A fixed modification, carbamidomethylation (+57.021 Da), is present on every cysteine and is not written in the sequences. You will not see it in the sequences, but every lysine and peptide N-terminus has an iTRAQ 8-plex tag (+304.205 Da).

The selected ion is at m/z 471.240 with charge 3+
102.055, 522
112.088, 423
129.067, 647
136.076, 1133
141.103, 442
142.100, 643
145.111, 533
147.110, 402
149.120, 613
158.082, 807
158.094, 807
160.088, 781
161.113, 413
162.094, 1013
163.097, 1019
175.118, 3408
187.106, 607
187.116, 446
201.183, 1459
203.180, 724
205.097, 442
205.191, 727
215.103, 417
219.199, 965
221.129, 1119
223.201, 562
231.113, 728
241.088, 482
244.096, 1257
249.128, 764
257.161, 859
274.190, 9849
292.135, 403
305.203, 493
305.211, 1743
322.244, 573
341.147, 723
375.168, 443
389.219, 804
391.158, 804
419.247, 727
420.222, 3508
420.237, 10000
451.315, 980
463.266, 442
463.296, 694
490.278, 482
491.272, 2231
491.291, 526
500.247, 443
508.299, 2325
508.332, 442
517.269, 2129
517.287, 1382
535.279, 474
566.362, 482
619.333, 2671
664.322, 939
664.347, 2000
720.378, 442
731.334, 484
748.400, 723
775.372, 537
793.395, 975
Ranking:
* DAQEFGADVR	0.99
Elemental formula: C53[13C]7H94N17[15N]O21
Theoretical neutral mass: 1410.7046 Da
Intensity explained: 55%
Residues whose order the peaks leave open: G6-A7
Assignments: 420.24 b(1)+, 274.19 y(2)+, 175.12 y(1)+, 619.33 b(3)+, 491.27 b(2)+, 517.27 y(5)+, 664.35 y(6)+, 305.21 intact tag, 793.40 y(7)+, 257.16 y(2)-NH3+, 158.09 y(1)-NH3+, 389.22 y(3)+, 391.16 int. FGAD, 129.07 int. GA, 187.11 int. DV-CO, 775.37 y(7)-H2O+, 102.06 E immonium, 500.25 y(5)-NH3+, 205.10 int. FG, 112.09 R-NH3 immonium, 215.10 int. DV

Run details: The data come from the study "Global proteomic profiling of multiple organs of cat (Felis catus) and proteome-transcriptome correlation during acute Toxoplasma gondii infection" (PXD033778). Species sampled: Felis catus. Recorded for this sample: time: 7 days post-infection. Cleavage enzyme: trypsin. Measured on TripleTOF 5600.